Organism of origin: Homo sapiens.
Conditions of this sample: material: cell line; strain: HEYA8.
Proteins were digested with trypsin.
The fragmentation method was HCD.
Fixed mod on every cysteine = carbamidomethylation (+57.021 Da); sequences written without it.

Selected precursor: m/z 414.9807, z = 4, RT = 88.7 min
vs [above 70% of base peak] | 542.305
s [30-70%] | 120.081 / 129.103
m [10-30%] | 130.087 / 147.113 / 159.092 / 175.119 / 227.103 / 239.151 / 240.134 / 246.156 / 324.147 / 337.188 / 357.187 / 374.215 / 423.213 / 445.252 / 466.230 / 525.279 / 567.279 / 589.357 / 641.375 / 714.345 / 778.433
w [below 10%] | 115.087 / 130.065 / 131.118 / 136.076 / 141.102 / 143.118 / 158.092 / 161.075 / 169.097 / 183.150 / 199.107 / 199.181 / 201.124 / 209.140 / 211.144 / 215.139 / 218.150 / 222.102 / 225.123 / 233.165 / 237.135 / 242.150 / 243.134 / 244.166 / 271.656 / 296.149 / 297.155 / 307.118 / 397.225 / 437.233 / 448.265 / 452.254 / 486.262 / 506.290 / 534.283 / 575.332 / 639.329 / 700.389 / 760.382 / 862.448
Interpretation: QKPEPLWHVPAQAR 0.99
Modifications: none
Share of listed intensity explained: 68%
Protein: Signal-induced proliferation-associated 1-like protein 3 (SIPA1L3, O60292)
Species: Homo sapiens
Order not fixed by the main ion series: Q1-W7
Interpreted peaks: 542.305: y5, 120.081: b2-H2O++, 175.119: y1, 324.147: internal WH, 641.375: y6, 374.215: y3, 240.134: b2-NH3, 246.156: y2, 445.252: y4, 159.092: immonium W, 466.230: b4-NH3, 525.279: y5-NH3, 227.103: internal PE, 357.187: y3-NH3, 239.151: b2-H2O, 778.433: y7, 423.213: internal WHV, 337.188: b3-NH3, 271.656: y5++, 183.150: internal PL-CO, 209.140: internal HV-CO, 237.135: internal HV, 437.233: internal LWH, 534.283: internal PLWH, 211.144: internal PL, 297.155: internal PAQ, 158.092: y1-NH3, 199.107: internal PE-CO, 862.448: b7-NH3, 296.149: internal WH-CO, 452.254: internal KPEP, 760.382: internal PEPLWH, 169.097: b3-NH3++, 397.225: internal PLW